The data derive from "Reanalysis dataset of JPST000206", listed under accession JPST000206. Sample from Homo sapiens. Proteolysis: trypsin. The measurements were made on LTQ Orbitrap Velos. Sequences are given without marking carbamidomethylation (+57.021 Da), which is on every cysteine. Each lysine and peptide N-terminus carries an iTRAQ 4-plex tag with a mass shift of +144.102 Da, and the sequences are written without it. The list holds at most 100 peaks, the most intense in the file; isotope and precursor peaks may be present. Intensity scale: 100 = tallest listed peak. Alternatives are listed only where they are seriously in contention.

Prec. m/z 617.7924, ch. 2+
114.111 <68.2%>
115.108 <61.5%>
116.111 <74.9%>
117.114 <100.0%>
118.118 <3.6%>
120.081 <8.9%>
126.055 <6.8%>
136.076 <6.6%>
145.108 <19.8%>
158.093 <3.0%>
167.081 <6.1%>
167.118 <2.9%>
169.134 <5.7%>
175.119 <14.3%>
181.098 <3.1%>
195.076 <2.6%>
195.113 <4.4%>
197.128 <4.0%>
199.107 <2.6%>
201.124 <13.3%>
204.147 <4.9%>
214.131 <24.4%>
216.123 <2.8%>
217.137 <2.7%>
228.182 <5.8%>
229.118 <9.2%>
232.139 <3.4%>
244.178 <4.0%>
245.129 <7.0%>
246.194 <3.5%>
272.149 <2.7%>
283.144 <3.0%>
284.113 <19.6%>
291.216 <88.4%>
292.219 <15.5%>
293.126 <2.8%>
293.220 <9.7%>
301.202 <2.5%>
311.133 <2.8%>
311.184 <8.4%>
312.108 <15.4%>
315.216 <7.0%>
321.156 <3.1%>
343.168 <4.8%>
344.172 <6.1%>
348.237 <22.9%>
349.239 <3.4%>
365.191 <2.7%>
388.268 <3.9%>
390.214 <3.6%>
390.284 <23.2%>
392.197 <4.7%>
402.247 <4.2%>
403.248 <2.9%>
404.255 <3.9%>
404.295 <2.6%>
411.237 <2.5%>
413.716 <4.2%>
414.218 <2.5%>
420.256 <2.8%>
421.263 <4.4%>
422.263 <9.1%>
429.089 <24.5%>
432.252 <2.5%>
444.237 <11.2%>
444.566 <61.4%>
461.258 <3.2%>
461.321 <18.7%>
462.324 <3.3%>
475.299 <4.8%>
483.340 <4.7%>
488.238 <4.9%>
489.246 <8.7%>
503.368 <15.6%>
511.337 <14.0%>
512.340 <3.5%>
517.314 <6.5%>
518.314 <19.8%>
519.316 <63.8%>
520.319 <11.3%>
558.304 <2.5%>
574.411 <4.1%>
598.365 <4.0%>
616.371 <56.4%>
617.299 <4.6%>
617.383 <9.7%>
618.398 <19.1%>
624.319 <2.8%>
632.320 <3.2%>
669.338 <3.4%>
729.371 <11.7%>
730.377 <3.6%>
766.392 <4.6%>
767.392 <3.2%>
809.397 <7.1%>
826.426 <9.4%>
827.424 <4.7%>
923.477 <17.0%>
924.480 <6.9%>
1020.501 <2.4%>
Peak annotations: 175.119 y1 +R; 632.320 y4 +FFY; 729.371 y5 +P; 365.191 y5++; 826.426 y6 +P; 413.716 y6++; 923.477 y7 +P; 312.108 b1 +S(ph); 158.093 y1-NH3; 321.156 y2-NH3; 809.397 y6-NH3; 311.184 b2-H3PO4; 284.113 a1; 120.081 imm. F; 136.076 imm. Y; 145.108 cleaved tag; 114.111 reporter ion; 115.108 reporter ion; 116.111 reporter ion; 117.114 reporter ion; 118.118 reporter ion isotope; 414.218 y6++ isotope; 730.377 y5 isotope; 827.424 y6 isotope; 924.480 y7 isotope
Putative peptide: S(ph)PPPFFYR
Confidence: very strong, 99%
Mods: phosphorylation on S1
Calculated mass: 1233.5705 Da
Cleavages seen: 5 of 7
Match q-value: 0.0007
Protein: Protein phosphatase Slingshot homolog 1 (SSH1, Q8WYL5)
Observed mass: 1233.570 Da